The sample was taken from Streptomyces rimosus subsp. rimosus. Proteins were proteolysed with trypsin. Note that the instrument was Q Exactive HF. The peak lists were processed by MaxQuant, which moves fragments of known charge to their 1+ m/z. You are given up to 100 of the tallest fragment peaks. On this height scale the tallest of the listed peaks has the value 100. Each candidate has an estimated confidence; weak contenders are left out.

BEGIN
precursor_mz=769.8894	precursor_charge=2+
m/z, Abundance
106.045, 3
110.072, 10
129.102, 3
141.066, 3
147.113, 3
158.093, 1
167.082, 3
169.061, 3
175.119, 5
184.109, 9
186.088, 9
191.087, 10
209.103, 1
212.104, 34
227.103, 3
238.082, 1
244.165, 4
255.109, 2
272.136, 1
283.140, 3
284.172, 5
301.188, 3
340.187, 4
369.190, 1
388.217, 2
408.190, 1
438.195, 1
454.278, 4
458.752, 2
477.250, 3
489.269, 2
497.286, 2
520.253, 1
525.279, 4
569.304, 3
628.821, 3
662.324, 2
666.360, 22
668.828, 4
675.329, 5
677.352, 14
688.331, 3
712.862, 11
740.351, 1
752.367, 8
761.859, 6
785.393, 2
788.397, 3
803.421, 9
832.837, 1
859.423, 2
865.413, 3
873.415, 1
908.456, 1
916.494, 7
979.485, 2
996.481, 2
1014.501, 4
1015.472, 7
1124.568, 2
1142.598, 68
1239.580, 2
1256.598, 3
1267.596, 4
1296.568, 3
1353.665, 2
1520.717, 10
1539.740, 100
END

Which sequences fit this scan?
ANPNPEIHPDVAHK (prob. 99%)

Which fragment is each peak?
110.072 → imm(H)
129.102 → y1-H2O
147.113 → y1
158.093 → a2
169.061 → b2-NH3
186.088 → b2
283.140 → b3
284.172 → y2
340.187 → internal-PEI
438.195 → internal-PNPE
454.278 → y4
458.752 → y8²⁺
520.253 → internal-PDVAH
569.304 → y5
628.821 → y11²⁺
666.360 → y6
668.828 → y12-NH3²⁺
677.352 → y12²⁺
688.331 → b13-NH3²⁺
785.393 → y7-H2O
803.421 → y7
873.415 → b8
916.494 → y8
1124.568 → y10-H2O
1142.598 → y10

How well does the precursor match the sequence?
We calculate m/z 769.8891, so the error is +0.3 ppm.

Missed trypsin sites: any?
Zero.

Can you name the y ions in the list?
y1, y2, y4, y5, y6, y7, y8, y10, y11 and y12.